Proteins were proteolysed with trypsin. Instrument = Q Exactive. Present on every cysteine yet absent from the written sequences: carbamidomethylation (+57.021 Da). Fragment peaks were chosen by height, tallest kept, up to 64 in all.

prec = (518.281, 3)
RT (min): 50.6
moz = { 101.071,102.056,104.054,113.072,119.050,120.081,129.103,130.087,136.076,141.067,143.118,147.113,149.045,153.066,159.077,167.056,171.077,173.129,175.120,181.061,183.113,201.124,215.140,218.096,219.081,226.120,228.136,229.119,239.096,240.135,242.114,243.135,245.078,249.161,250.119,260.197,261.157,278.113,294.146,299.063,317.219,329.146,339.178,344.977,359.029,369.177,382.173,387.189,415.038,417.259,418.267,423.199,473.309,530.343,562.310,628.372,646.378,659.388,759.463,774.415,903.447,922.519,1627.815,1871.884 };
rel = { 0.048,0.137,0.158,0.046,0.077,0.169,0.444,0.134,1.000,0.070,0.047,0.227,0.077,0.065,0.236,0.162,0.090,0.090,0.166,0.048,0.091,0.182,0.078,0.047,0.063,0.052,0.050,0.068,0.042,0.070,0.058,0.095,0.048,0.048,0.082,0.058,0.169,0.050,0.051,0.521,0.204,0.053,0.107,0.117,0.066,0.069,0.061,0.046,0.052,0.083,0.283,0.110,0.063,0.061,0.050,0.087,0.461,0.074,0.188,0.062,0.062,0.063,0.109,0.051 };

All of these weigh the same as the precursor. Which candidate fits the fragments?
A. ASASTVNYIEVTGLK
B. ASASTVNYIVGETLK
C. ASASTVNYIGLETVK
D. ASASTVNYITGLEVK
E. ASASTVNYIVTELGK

(A)

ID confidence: very strong, 99%
Explained peaks: 147.113: y1; 260.197: y2; 317.219: y3; 418.267: y4; 646.378: y6; 759.463: y7; 922.519: y8; 159.077: b2; 129.103: y1-H2O; 130.087: y1-NH3; 201.124: y4-NH3^2; 628.372: y6-H2O; 141.067: b2-H2O; 387.189: EVTG internal; 102.056: imm(E); 136.076: imm(Y)